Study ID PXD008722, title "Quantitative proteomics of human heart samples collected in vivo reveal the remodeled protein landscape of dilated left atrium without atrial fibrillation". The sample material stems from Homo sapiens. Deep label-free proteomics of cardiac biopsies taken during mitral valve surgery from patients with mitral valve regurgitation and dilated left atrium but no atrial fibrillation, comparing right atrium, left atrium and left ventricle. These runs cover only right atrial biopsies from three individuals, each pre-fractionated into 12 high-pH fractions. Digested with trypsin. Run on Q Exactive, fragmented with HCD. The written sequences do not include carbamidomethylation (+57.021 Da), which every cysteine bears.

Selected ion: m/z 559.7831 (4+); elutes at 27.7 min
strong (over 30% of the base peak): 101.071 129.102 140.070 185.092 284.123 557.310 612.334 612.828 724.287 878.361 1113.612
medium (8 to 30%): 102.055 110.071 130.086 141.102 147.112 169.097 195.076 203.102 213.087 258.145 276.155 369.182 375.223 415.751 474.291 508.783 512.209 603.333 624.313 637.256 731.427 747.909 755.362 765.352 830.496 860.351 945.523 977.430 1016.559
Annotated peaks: y10(2+) = 557.31, b9-18 = 878.36, y11-17(2+) = 612.83, y10 = 1113.61, y1-18 = 129.10, b7-18 = 724.29, y11-18(2+) = 612.33, imm(Q) = 101.07, int(PAD) = 284.12, int(SP) = 185.09, b10-18 = 977.43, y6 = 731.43, y1 = 147.11, y8 = 945.52, y7(2+) = 415.75, y5 = 603.33, b2-18 = 213.09, y2-18 = 258.15, b6-18 = 637.26, y14(2+) = 747.91, y7 = 830.50, int(PA-28) = 141.10, y2 = 276.16, y9 = 1016.56, y1-17 = 130.09, a1 = 102.06, a2 = 203.10, imm(H) = 110.07, int(PA) = 169.10, y9(2+) = 508.78, y3 = 375.22, y4 = 474.29
Rank 1: ETGTEHSPGVQPADVKEVVEK
Estimated probability: 99%
Close rivals: none found
Modifications: none; Chemical formula: C95H154N26O36; Theoretical neutral mass: 2235.1019 Da; Error: +0.6 ppm; Cleavages seen: 11 of 20; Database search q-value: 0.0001; Protein: Mth938 domain-containing protein (AAMDC, Q9H7C9); Observed mass: 2235.103 Da